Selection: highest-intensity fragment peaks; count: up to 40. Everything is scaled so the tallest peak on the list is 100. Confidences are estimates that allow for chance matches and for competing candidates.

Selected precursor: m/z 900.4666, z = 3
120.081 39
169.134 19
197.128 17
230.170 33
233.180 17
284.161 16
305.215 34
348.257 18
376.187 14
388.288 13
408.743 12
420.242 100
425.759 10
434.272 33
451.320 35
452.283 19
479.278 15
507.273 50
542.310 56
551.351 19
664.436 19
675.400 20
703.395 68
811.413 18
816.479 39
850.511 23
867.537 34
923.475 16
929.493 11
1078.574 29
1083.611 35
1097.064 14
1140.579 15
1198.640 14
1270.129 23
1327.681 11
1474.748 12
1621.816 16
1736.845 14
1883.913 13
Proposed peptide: (+304.21)-DSPVLFDFFEDSEPYRK(+304.21)
P(correct): 99%
Modified residues: a TMTpro tag on the N-terminus and a TMTpro tag on K17 | Elemental formula: C113[13C]14H185N23[15N]4O37 | Theoretical neutral mass: 2698.3776 Da | Matched intensity: 80% | Neutral mass: 2698.378 Da | Stretches of unproven order: P3-V4, S12-E13, P14-R16
Fragment ions:
imm. F 120.08
internal PV-CO 169.13
internal PV 197.13
internal SPV 284.16
tag ion 305.22
internal LFD 376.19
b1 420.24
y4-NH3^2 425.76
y4^2 434.27
y1 451.32
a2 479.28
b2 507.27
y6^2 542.31
a4 675.40
b4 703.40
y10^2 811.41
b5 816.48
y4-NH3 850.51
y4 867.54
b7 1078.57
y6 1083.61
y15^2 1097.06
y16^2 1140.58
y7 1198.64
y8 1327.68
y9 1474.75
y10 1621.82
y11 1736.85
y12 1883.91

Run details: Sample source (organism): Rattus norvegicus. Conditions of this sample: material: whole brain. enzyme=trypsin. Precursors were fragmented using HCD; instrument: Orbitrap Fusion.